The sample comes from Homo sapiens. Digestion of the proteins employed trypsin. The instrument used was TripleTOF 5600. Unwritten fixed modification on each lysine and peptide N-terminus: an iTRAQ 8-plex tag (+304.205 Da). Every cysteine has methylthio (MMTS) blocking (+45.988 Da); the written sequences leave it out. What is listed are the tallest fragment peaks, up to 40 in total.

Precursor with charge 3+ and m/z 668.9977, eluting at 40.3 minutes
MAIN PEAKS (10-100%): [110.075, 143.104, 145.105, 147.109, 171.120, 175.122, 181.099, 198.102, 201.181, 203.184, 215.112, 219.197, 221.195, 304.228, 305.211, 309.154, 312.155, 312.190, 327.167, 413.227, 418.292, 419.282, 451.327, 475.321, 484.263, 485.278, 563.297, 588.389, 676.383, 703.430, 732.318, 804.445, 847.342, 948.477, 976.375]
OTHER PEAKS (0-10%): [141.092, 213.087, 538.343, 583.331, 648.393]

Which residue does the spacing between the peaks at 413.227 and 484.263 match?
The step is 71.036; alanine (A) has residue mass 71.037 and matches it.

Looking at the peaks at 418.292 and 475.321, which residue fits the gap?
Between the peaks lies a gap of 57.029, matching glycine (G), for which the residue mass is 57.021.

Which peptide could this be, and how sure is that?
#1 LGLDPTQEDCVATHR - very strong

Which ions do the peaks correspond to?
175.12 y1 | 305.21 intact tag | 309.15 int. PTQ-H2O | 327.17 int. PTQ | 413.23 y3 | 418.29 b1 | 475.32 b2 | 484.26 y4 | 583.33 y5 | 703.43 b4 | 732.32 y6 | 847.34 y7